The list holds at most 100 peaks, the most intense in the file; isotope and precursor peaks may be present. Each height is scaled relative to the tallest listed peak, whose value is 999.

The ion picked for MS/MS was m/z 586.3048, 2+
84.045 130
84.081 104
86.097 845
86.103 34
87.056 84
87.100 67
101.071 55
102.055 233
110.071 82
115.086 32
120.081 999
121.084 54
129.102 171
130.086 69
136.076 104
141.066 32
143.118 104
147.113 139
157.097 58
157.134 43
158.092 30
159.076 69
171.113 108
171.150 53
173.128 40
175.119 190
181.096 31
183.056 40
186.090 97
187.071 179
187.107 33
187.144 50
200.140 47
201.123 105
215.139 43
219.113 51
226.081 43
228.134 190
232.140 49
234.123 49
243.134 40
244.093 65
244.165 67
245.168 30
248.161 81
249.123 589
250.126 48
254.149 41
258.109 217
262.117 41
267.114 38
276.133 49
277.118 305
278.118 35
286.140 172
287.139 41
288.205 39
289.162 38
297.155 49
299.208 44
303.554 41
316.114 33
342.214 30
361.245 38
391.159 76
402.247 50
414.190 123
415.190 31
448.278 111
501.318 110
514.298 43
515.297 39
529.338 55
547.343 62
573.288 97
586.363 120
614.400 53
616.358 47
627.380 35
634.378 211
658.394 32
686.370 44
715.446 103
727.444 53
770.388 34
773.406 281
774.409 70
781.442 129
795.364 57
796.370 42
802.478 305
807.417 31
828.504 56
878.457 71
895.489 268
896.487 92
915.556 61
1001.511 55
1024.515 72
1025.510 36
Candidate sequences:
1. FENFSVSLTK 99%
PTMs: none
Molecular formula: C54H82N12O17
Precursor mass error: +2.5 ppm
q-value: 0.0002
Protein: UDP-glucuronosyltransferase (LOC100138004, E1BBB3)
Protein positions: 77-86
Order not shown by the fragments: F1-E2
Peak labels: 120.081 is imm(F), 86.097 is imm(L/I), 249.123 is a2, 277.118 is b2, 895.489 is y8, 102.055 is imm(E), 634.378 is y6, 129.102 is y1-H2O, 147.113 is y1, 84.045 is imm(E-H2O), 781.442 is y7, 448.278 is y4, 201.123 is internal SL, 84.081 is imm(K-NH3), 896.487 is y8 M+1, 87.056 is imm(N), 248.161 is y2, 391.159 is b3, 878.457 is y8-NH3, 130.086 is y1-NH3, 87.100 is imm(L/I) M+1, 244.093 is internal EN, 547.343 is y5, 529.338 is y5-H2O, 121.084 is imm(F) M+1, 187.144 is internal LT-CO, 234.123 is internal NF-CO, 250.126 is a2 M+1, 616.358 is y6-H2O, 215.139 is internal LT, 226.081 is internal EN-H2O, 262.117 is internal NF, 173.128 is internal SL-CO, 361.245 is y3, 278.118 is b2 M+1, 187.107 is internal SV

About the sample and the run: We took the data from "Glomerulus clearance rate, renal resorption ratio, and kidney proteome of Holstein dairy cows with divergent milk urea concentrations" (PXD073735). Taxonomy: Bos taurus. Recorded for this sample: strain: German Holstein; material: kidney cortex and medulla; medium: total mixed ration, 15% crude protein. Protease: trypsin. Mass spectrometer used: Q Exactive HF.